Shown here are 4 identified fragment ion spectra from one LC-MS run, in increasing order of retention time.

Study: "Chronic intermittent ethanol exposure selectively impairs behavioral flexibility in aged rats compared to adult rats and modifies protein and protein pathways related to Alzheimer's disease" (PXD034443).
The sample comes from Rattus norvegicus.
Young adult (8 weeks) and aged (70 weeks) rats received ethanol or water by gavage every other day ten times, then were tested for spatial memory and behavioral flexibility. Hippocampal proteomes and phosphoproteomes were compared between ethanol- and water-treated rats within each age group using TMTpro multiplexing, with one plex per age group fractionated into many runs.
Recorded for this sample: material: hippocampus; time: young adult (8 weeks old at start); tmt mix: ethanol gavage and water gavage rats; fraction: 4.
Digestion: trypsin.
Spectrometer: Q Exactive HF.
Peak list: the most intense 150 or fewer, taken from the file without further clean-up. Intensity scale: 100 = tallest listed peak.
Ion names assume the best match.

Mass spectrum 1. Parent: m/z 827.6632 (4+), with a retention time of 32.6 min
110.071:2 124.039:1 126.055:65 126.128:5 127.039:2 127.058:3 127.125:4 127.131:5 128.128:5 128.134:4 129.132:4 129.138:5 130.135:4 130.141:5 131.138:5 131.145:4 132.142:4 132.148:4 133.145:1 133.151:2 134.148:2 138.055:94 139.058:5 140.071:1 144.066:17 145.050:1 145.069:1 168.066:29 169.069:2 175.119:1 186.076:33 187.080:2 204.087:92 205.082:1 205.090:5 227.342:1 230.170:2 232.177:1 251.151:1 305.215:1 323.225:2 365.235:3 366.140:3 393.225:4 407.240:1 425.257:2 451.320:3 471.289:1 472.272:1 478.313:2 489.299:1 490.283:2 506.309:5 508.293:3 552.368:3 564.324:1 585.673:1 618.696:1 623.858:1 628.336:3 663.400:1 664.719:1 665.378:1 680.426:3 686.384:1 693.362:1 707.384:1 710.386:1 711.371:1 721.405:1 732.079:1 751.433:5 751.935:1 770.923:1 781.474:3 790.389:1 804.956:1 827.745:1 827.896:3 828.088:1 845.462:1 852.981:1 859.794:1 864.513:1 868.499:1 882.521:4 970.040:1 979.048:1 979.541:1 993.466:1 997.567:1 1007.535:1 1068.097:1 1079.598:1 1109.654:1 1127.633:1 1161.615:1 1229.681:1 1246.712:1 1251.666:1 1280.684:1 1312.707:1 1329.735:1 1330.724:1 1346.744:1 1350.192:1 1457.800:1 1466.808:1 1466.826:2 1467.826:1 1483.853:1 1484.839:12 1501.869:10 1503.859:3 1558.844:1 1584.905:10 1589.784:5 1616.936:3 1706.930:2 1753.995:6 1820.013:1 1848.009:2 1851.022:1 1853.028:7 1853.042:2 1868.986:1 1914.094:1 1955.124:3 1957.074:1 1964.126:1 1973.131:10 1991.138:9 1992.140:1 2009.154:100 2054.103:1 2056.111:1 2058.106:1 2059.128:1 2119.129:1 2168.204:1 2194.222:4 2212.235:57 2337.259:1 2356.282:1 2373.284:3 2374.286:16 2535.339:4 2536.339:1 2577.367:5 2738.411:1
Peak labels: [(451.32, "y1 +K(+304.21)"), (552.37, "y2 +T"), (680.43, "y3 +Q"), (781.47, "y4 +T"), (882.52, "y5 +T"), (1229.68, "y8-NH3"), (138.06, "HexNAc fragment oxonium"), (144.07, "HexNAc fragment oxonium"), (168.07, "HexNAc-2H2O oxonium"), (186.08, "HexNAc-H2O oxonium"), (204.09, "HexNAc oxonium"), (366.14, "HexHexNAc oxonium"), (2009.15, "Y1"), (2212.24, "Y2"), (2374.29, "Y3"), (251.15, "int(HI)"), (407.24, "int(GVHI)"), (110.07, "imm. H"), (305.22, "intact tag"), (126.13, "reporter ion"), (127.13, "reporter ion"), (127.13, "reporter ion"), (128.13, "reporter ion"), (128.13, "reporter ion"), (129.13, "reporter ion"), (129.14, "reporter ion"), (130.14, "reporter ion"), (130.14, "reporter ion"), (131.14, "reporter ion"), (131.15, "reporter ion"), (132.14, "reporter ion"), (132.15, "reporter ion"), (133.15, "reporter ion"), (133.15, "reporter ion"), (134.15, "reporter ion"), (139.06, "HexNAc fragment oxonium iso1"), (145.07, "HexNAc fragment oxonium iso1"), (169.07, "HexNAc-2H2O oxonium iso1"), (187.08, "HexNAc-H2O oxonium iso1"), (205.09, "HexNAc oxonium iso1")]
Interpretation: (+304.21)-VGVHIN(+1501.56)TTQTK(+304.21)
Confidence: highly likely

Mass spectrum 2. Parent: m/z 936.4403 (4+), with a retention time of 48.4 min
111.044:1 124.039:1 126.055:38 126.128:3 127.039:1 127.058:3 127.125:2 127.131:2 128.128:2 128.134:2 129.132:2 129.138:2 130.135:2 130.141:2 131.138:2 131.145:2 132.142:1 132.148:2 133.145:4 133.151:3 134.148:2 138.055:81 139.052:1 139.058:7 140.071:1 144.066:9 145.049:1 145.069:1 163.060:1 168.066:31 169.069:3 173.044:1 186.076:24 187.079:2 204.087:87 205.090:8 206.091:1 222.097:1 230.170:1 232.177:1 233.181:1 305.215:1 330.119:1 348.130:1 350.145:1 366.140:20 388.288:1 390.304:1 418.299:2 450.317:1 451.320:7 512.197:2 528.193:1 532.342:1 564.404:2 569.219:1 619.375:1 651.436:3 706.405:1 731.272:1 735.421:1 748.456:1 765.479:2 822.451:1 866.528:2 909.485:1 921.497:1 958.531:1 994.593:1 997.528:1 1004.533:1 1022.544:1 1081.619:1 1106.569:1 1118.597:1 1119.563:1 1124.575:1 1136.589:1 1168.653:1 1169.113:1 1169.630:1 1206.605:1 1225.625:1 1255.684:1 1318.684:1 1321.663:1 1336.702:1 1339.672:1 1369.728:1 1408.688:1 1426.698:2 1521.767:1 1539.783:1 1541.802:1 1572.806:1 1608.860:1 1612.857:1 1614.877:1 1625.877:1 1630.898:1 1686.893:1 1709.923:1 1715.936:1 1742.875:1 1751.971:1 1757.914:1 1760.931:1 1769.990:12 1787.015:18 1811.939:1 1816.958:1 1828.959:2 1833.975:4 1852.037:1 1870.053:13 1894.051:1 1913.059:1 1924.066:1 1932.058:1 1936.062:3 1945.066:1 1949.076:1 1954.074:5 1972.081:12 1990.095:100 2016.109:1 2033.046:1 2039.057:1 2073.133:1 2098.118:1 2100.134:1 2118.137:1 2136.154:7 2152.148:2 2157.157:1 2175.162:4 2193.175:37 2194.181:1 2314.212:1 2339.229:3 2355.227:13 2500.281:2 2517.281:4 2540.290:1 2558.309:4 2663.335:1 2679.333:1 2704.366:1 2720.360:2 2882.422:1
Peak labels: [(451.32, "y1 +K(+304.21)"), (564.40, "y2 +L"), (651.44, "y3 +S"), (765.48, "y4 +N"), (866.53, "y5 +T"), (1081.62, "y7 +SQ"), (1255.68, "y9 +SS"), (418.30, "b1 +(+304.21)-L"), (138.06, "HexNAc fragment oxonium"), (144.07, "HexNAc fragment oxonium"), (168.07, "HexNAc-2H2O oxonium"), (186.08, "HexNAc-H2O oxonium"), (204.09, "HexNAc oxonium"), (366.14, "HexHexNAc oxonium"), (512.20, "HexHexNAcFuc oxonium"), (1787.02, "Y0"), (1990.10, "Y1"), (2136.15, "Y1+Fuc"), (2193.18, "Y2"), (2339.23, "Y2+Fuc"), (2355.23, "Y3"), (2517.28, "Y4"), (2679.33, "Y5"), (305.22, "intact tag"), (126.13, "reporter ion"), (127.13, "reporter ion"), (127.13, "reporter ion"), (128.13, "reporter ion"), (128.13, "reporter ion"), (129.13, "reporter ion"), (129.14, "reporter ion"), (130.14, "reporter ion"), (130.14, "reporter ion"), (131.14, "reporter ion"), (131.15, "reporter ion"), (132.14, "reporter ion"), (132.15, "reporter ion"), (133.15, "reporter ion"), (133.15, "reporter ion"), (134.15, "reporter ion"), (139.06, "HexNAc fragment oxonium iso1"), (145.07, "HexNAc fragment oxonium iso1"), (169.07, "HexNAc-2H2O oxonium iso1"), (187.08, "HexNAc-H2O oxonium iso1"), (205.09, "HexNAc oxonium iso1"), (206.09, "HexNAc oxonium iso2"), (2194.18, "Y2 iso1")]
Interpretation: (+304.21)-LNSSSQTNSLK(+304.21) carrying about 1956 Da of N-glycan of unsettled composition
Confidence: highly likely

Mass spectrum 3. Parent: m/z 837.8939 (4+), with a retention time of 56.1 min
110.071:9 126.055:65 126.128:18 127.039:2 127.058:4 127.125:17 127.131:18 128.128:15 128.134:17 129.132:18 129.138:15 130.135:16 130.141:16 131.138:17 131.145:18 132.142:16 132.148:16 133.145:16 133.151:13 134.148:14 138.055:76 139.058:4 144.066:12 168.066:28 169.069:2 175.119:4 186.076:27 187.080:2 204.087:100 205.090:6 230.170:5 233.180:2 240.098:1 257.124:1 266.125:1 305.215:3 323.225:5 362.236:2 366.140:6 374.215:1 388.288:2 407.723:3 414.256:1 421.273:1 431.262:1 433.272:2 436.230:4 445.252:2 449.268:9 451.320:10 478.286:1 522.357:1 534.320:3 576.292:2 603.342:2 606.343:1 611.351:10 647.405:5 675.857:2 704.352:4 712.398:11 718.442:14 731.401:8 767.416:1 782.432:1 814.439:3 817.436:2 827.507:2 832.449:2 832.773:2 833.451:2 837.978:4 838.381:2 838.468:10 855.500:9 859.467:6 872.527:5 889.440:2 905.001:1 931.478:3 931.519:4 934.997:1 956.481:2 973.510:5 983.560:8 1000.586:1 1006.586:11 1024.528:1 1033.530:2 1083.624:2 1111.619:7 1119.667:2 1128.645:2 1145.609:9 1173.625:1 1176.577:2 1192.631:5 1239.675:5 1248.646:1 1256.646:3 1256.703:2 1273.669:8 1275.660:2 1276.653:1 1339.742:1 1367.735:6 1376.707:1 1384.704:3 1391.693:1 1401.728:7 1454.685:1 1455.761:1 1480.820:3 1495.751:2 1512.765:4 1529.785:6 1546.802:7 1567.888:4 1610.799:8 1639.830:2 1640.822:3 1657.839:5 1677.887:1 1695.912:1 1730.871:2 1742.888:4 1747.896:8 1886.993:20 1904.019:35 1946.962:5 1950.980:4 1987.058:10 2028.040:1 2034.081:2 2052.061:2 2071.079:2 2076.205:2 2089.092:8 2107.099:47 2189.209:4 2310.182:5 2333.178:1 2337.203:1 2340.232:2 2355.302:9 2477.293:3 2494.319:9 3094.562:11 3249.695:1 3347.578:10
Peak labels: [(451.32, "y1 +K(+304.21)"), (611.35, "y2 +C(+57.02)"), (712.40, "y3 +T"), (859.47, "y4 +F"), (973.51, "y5 +N"), (362.24, "b1 +(+304.21)-G"), (449.27, "b2 +S"), (603.34, "b4 +PG"), (731.40, "b5 +Q"), (832.45, "b6 +T"), (931.52, "b7 +V"), (1192.63, "b9 +NF"), (956.48, "y5-NH3"), (814.44, "b6-H2O"), (1275.66, "b10-H2O"), (138.06, "HexNAc fragment oxonium"), (144.07, "HexNAc fragment oxonium"), (168.07, "HexNAc-2H2O oxonium"), (186.08, "HexNAc-H2O oxonium"), (204.09, "HexNAc oxonium"), (366.14, "HexHexNAc oxonium"), (1904.02, "Y0"), (2107.10, "Y1"), (2310.18, "Y2"), (305.22, "intact tag"), (126.13, "reporter ion"), (127.13, "reporter ion"), (127.13, "reporter ion"), (128.13, "reporter ion"), (128.13, "reporter ion"), (129.13, "reporter ion"), (129.14, "reporter ion"), (130.14, "reporter ion"), (130.14, "reporter ion"), (131.14, "reporter ion"), (131.15, "reporter ion"), (132.14, "reporter ion"), (132.15, "reporter ion"), (133.15, "reporter ion"), (133.15, "reporter ion"), (134.15, "reporter ion"), (139.06, "HexNAc fragment oxonium iso1"), (169.07, "HexNAc-2H2O oxonium iso1"), (187.08, "HexNAc-H2O oxonium iso1"), (205.09, "HexNAc oxonium iso1"), (833.45, "b6 iso1"), (1276.65, "b10-H2O iso1")]
Interpretation: (+304.21)-GSPGQTVNFTC(+57.02)K(+304.21) plus an N-glycan near 1445 Da; its composition is open
Confidence: highly likely

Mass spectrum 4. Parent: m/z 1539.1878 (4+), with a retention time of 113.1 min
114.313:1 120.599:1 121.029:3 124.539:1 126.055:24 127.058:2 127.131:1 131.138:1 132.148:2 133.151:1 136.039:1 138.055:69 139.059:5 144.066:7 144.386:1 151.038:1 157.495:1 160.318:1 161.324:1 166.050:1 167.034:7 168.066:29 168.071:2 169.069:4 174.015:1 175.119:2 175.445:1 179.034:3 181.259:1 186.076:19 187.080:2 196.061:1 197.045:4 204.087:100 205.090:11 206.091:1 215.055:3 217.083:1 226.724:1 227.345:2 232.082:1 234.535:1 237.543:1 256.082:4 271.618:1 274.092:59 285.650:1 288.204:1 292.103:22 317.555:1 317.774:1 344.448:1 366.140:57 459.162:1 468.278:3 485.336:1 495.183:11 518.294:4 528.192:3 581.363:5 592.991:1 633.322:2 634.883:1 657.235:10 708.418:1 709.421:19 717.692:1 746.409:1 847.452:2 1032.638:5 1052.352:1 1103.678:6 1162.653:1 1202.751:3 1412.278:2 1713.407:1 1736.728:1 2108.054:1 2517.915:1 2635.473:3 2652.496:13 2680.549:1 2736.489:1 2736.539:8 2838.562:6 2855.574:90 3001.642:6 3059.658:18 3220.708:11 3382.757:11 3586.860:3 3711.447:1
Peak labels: [(175.12, "y1 +R"), (518.29, "y4 +TEI"), (633.32, "y5 +D"), (746.41, "y6 +L"), (847.45, "y7 +T"), (468.28, "b1 +(+304.21)-Y"), (581.36, "b2 +L"), (709.42, "b3 +Q"), (1032.64, "b6 +PLL"), (1103.68, "b7 +A"), (1202.75, "b8 +V"), (138.06, "HexNAc fragment oxonium"), (144.07, "HexNAc fragment oxonium"), (168.07, "HexNAc-2H2O oxonium"), (186.08, "HexNAc-H2O oxonium"), (204.09, "HexNAc oxonium"), (274.09, "NeuAc-H2O oxonium"), (292.10, "NeuAc oxonium"), (366.14, "HexHexNAc oxonium"), (528.19, "Hex2HexNAc oxonium"), (657.24, "HexHexNAcNeuAc oxonium"), (2652.50, "Y0"), (2855.57, "Y1"), (3001.64, "Y1+Fuc"), (3220.71, "Y3"), (3382.76, "Y4"), (217.08, "int(DT)"), (127.13, "reporter ion"), (131.14, "reporter ion"), (132.15, "reporter ion"), (133.15, "reporter ion"), (139.06, "HexNAc fragment oxonium iso1"), (169.07, "HexNAc-2H2O oxonium iso1"), (187.08, "HexNAc-H2O oxonium iso1"), (205.09, "HexNAc oxonium iso1")]
Interpretation: (+304.21)-YLQPLLAVQFTN(+3501.23)LTLDTEIR
Confidence: highly likely